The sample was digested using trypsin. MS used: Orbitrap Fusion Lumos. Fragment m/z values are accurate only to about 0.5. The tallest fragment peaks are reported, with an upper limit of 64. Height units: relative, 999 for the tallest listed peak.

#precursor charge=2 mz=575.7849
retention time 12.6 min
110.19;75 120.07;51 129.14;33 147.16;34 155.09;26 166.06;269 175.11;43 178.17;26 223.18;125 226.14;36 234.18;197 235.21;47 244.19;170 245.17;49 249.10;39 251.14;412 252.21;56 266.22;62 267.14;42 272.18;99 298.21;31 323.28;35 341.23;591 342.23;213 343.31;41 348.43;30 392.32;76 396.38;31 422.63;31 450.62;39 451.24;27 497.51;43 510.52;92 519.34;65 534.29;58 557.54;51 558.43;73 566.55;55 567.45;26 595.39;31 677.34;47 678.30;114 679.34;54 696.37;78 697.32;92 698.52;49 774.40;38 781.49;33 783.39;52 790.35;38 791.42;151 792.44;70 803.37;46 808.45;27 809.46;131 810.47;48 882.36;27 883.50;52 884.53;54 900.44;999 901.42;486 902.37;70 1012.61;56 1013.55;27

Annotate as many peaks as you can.
y1 175.11
y6 803.37
y7 900.44
b2 251.14
y7-H2O 882.36
y8-H2O++ 510.52
b2-NH3 234.18
b6-H2O++ 341.23
a2 223.18
imm(H) 110.19
y7 M+1 901.42

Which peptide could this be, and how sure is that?
  IHPSYTNYR [95%]

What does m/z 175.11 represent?
The m/z 175.11 peak is y1, meaning the last residue (R), charge 1+.

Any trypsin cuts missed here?
No missed sites.

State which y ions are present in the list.
y1, y6 and y7.

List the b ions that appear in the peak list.
b2.